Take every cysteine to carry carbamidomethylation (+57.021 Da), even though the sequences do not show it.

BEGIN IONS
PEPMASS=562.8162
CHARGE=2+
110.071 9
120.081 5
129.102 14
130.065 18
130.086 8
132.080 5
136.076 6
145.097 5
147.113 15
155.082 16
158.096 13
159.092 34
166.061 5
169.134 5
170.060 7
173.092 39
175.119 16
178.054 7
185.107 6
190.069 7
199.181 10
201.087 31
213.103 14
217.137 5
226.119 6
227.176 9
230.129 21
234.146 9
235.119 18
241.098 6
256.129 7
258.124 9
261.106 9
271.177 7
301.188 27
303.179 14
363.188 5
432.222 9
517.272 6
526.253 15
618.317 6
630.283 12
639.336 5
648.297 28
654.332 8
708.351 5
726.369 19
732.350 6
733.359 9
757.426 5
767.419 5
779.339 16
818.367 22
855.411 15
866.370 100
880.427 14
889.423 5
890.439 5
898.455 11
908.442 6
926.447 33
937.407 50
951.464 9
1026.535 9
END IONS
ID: LLMLHNQQK
Chance of being right: 90%
Modified residues: none
Calculated mass: 1123.6172 Da
Precursor error: +0.6 ppm
Bonds covered: 5 of 8
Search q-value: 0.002
Measured neutral mass: 1123.618 Da
Order not fixed by the main ion series: N6-Q8
Peak annotations: 110.071 immonium H, 129.102 y1-H2O, 130.086 y1-NH3, 147.113 y1, 199.181 a2, 227.176 b2, 517.272 y4, 654.332 y5, 767.419 y6, 898.455 y7

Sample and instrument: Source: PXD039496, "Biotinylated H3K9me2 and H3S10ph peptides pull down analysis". Sample origin: Mus musculus. The enzyme used for digestion was trypsin. Source instrument: Orbitrap Fusion Lumos. These are deconvoluted peaks, so an ion of higher charge, the precursor included, can appear at its 1+ m/z.